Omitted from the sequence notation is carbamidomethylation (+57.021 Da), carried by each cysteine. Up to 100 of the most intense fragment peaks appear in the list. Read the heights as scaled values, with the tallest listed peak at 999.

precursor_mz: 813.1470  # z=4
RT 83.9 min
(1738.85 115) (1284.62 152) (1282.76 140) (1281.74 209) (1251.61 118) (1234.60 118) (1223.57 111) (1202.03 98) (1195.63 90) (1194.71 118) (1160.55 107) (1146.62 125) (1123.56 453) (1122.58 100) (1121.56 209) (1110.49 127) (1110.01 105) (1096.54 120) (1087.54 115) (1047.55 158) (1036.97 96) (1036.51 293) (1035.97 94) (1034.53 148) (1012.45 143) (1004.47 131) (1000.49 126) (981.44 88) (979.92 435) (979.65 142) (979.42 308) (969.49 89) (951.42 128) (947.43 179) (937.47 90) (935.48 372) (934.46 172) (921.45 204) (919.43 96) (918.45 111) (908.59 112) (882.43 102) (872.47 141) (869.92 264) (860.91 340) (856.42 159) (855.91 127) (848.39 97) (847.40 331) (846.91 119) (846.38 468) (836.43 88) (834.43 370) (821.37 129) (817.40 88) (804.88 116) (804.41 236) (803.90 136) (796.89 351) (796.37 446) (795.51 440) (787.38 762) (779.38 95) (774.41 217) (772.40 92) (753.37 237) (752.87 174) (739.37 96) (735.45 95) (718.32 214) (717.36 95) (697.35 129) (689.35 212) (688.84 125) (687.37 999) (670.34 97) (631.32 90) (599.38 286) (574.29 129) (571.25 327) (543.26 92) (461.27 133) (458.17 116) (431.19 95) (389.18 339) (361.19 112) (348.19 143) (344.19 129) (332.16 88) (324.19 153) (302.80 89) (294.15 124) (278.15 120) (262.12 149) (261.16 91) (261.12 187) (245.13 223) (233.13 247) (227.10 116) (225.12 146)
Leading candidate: FNVLHWHIVDDQSFPYQSTTFPELSNK - confident, 99%
PTMs: none
Calculated mass: 3248.5567 Da
Precursor error: +0.7 ppm
Share of listed intensity explained: 37%
Bonds covered: 19 of 26
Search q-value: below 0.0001
Source protein: Beta-hexosaminidase subunit beta (Hexb, P20060)
Position in protein: 210-236
Organism: Mus musculus
Measured neutral mass: 3248.559 Da
Order taken from the database: F1-N2, L4-H7, S13-F14, P22-E23, N26-K27
Marked peaks: 261.16 y2; 262.12 b2; 332.16 int(SFP); 344.19 y6^2+; 348.19 y3; 361.19 b3; 389.18 int(PYQ); 461.27 y4; 631.32 b10^2+; 670.34 y6-NH3; 687.37 y6; 688.84 b11^2+; 752.87 b12^2+; 753.37 b12^2+ isotope; 787.38 b13-H2O^2+; 817.40 y7-NH3; 834.43 y7; 860.91 b14-H2O^2+; 869.92 b14^2+; 918.45 b15^2+; 934.46 b7; 935.48 y8; 937.47 y16^2+; 1036.51 y9; 1047.55 b8; 1123.56 y10; 1146.62 b9; 1234.60 y11-NH3; 1251.61 y11; 1738.85 b14
Probably mixed in: LMVSGSAALPVPLLEK (2+, m/z 812.97): 245.13 b2; 599.38 y5; 717.36 b8; 1194.71 y12; 1281.74 y13

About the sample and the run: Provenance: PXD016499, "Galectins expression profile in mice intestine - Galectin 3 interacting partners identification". Species sampled: Mus musculus. The sample: strain: C57BL/6; material: jejunum enterocytes. Enzyme: trypsin. These are HCD spectra.